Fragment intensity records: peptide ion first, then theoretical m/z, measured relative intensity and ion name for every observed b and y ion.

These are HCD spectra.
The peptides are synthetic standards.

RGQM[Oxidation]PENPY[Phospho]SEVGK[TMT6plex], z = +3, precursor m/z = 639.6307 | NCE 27
[
266.686 [50] <y3(2+)>
376.276 [170] <y1>
415.185 [120] <b7(2+)>
433.297 [999] <y2>
463.711 [60] <b8(2+)>
489.224 [250] <b4>
532.366 [380] <y3>
544.765 [889] <y7(2+)>
585.226 [260] <b9(2+)>
601.786 [100] <y8(2+)>
628.742 [80] <b10(2+)>
661.408 [110] <y4>
693.263 [130] <b11(2+)>
714.834 [120] <y10(2+)>
715.319 [220] <b6>
742.797 [80] <b12(2+)>
748.440 [460] <y5>
829.362 [779] <b7>
1169.445 [70] <b9>
1385.519 [60] <b11>
]

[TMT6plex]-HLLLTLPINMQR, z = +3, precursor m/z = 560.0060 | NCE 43
[
175.119 [250] <y1>
184.118 [20] <b1(2+)>
240.660 [120] <b2(2+)>
297.202 [180] <b3(2+)>
303.178 [50] <y2>
353.744 [60] <b4(2+)>
367.229 [779] <b1>
379.703 [60] <y6(2+)>
404.268 [30] <b5(2+)>
434.218 [50] <y3>
480.313 [999] <b2>
548.261 [330] <y4>
593.397 [659] <b3>
661.345 [200] <y5>
706.481 [190] <b4>
758.398 [769] <y6>
807.529 [50] <b5>
871.482 [60] <y7>
972.530 [40] <y8>
]

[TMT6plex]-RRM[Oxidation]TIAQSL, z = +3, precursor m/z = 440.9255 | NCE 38
[
132.102 [999] <y1>
219.134 [620] <y2>
271.690 [63] <b2(2+)>
345.208 [32] <b3(2+)>
386.271 [42] <b1>
395.731 [84] <b4(2+)>
452.273 [210] <b5(2+)>
487.792 [652] <b6(2+)>
531.314 [42] <y5>
551.821 [442] <b7(2+)>
595.337 [53] <b8(2+)>
]